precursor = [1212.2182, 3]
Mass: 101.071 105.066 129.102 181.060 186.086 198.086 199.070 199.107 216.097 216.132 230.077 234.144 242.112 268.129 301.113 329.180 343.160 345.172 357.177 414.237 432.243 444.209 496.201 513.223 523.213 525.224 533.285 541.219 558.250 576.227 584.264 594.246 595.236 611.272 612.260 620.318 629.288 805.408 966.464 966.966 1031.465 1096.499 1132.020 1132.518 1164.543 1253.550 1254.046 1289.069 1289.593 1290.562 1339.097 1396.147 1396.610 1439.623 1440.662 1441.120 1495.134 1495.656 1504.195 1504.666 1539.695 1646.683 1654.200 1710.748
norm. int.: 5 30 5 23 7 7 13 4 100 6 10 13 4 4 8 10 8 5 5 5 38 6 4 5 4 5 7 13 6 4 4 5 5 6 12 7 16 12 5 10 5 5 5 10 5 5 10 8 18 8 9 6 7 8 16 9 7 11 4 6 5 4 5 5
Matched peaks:
  101.071 Q immonium
  129.102 y1-18
  186.086 int. NA
  198.086 b2-18
  199.070 b2-17
  199.107 int. TP
  216.097 b2
  216.132 y2-18
  230.077 int. DN
  234.144 y2
  301.113 int. DNA
  329.180 b3
  343.160 int. LDN
  357.177 int. QLD
  414.237 y4-18
  432.243 y4
  444.209 b4
  533.285 y5
  541.219 b5-17
  558.250 b5
  611.272 b6-18
  612.260 b6-17
  620.318 y6
  629.288 b6
  805.408 y8
  966.464 y18^2+
  966.966 y18^2+ iso1
  1031.465 y10-17
  1096.499 y20^2+
  1132.020 y21^2+
  1132.518 y21^2+ iso1
  1396.147 y26^2+
Peptide matches:
1. SQLDNAQSDVANEAMEGINRTDINQDNASTPTSK, 90%
Modifications: none
Molecular formula: C144H236N46O62S

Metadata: Enzymatic digestion was performed using trypsin. The spectra come from Q Exactive, and fragmentation was by HCD.